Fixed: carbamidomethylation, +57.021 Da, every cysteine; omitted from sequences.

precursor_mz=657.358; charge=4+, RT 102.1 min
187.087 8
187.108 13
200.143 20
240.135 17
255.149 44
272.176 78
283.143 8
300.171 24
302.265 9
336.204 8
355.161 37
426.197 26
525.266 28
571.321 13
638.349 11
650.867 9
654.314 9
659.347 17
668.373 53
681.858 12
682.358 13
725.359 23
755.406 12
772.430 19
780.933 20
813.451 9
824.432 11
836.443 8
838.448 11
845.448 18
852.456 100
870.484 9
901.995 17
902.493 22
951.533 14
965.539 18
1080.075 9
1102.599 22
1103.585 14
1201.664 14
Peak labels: y5 = 571.321; y6 = 668.373; y7 = 755.406; y8 = 852.456; y9 = 965.539; y10 = 1102.599; y11 = 1201.664; y12++ = 650.867; y14++ = 780.933; y15++ = 845.448; y16++ = 901.995; y17++ = 951.533; y20++ = 1080.075; b2 = 300.171; b6 = 654.314; b7 = 725.359; b8 = 824.432; y14-NH3++ = 772.430; y15-CH4SO++ = 813.451; y15-H2O++ = 836.443; a2 = 272.176; internal PAA = 240.135; internal VVH = 336.204; internal PAAD = 355.161; internal PAADA = 426.197; internal PAADAV = 525.266; y16++ isotope = 902.493
Matches: {"WLPAADAVLEM[Oxidation]IVVHLPSPPQAQK": "99%"}
PTMs: oxidation on M11 | Elemental formula: C121H192N30O33S | Explained intensity: 77% | Bonds covered: 15 of 23 | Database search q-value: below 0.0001 | Protein: EF2, translation elongation factor 2 (EF2, D7FZQ6) | Position in protein: 364-387 | Order taken from the database: W1-L2, P3-A4, A5-D6, M11-I12, P20-K24

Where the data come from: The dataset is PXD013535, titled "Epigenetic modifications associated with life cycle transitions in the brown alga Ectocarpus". Sample origin: Ectocarpus siliculosus. Conditions of this sample: strain: Ec32; material: histones from isolated nuclei; extract: acid-extracted histones, SDS-PAGE gel band, protease digest. Cleavage enzyme: trypsin. For these measurements the instrument was Q Exactive HF-X and fragmentation was done by HCD.